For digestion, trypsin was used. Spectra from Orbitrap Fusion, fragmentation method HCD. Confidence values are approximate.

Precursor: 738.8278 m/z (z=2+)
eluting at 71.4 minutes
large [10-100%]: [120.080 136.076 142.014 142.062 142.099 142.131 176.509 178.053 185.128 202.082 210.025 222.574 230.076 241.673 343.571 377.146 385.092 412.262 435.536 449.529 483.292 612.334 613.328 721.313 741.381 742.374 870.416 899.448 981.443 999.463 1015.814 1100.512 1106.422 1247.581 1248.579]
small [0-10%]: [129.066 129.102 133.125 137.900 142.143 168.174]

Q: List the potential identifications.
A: NDFTEEEEAQVR[Label:13C(6)15N(4)]
Certainty: 0.99

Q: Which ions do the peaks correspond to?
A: {"120.080": "imm. F", "185.128": "y1", "202.082": "a2", "230.076": "b2", "377.146": "b3", "483.292": "y4", "612.334": "y5", "741.381": "y6", "870.416": "y7", "981.443": "y8-H2O", "999.463": "y8", "1100.512": "y9", "1247.581": "y10", "1248.579": "y10 13C"}

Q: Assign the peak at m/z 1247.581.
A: The signal at m/z 1247.581 is annotated y10: the last 10 residues (FTEEEEAQVR), charge 1+.